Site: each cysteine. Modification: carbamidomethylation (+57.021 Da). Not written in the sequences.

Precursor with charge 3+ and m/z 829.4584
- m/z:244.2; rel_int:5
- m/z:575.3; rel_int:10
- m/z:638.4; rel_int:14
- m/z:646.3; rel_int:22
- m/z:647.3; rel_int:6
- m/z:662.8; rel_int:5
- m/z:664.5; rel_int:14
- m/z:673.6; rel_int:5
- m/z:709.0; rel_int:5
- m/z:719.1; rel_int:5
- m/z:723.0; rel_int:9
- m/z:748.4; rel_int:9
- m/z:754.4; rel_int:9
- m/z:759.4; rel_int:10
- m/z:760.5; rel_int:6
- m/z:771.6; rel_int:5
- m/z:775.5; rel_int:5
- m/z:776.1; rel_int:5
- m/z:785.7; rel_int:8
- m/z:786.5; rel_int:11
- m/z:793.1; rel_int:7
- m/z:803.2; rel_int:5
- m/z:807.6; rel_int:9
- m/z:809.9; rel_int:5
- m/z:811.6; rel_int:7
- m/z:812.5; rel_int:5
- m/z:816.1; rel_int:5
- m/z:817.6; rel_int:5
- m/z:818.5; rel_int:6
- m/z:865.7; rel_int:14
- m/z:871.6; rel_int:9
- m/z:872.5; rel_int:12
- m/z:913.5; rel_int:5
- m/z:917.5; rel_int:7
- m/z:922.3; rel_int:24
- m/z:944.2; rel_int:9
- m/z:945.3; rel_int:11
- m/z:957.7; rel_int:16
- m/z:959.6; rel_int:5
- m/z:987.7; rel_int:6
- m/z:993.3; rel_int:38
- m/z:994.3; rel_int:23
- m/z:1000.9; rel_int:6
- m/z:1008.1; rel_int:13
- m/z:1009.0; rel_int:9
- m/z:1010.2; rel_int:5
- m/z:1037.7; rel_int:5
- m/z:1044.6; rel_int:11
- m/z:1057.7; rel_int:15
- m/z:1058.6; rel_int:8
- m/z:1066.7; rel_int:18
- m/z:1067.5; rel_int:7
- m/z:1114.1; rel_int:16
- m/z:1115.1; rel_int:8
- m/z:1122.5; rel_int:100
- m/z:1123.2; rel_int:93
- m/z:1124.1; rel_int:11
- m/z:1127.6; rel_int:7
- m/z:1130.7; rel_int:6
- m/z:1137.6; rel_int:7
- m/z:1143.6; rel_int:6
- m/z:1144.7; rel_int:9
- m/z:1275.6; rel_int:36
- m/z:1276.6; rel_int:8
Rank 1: ILQFPHGDLGWVQLALKPNDPK
Assignment confidence: good
Alternatives: none found
Formula: C117H180N30O30
Error: +2.1 ppm
Intensity explained: 26%
Bonds covered: 6 of 21
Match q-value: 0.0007
Source protein: DUF3598 domain-containing protein (KP509_28G025800, A0A8T2RCP2)
Location: 194-215
Protein's organism: Ceratopteris richardii
Peaks accounted for:
mz,ion
244.2,y2
811.6,y7
993.3,y18^2+
1066.7,y19^2+
1130.7,y20^2+
754.4,y20^3+
803.2,b14^2+
1122.5,b20^2+
1057.7,y19-H2O^2+
775.5,b7-H2O

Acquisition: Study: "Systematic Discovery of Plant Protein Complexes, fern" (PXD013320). Source organism: Ceratopteris richardii. Sample conditions: run type: fraction series; material: frond extract; extract: native extract, size exclusion chromatography. The peptides come from proteins digested with trypsin. Data were collected on Orbitrap Fusion. Fragment m/z values are accurate only to about 0.5.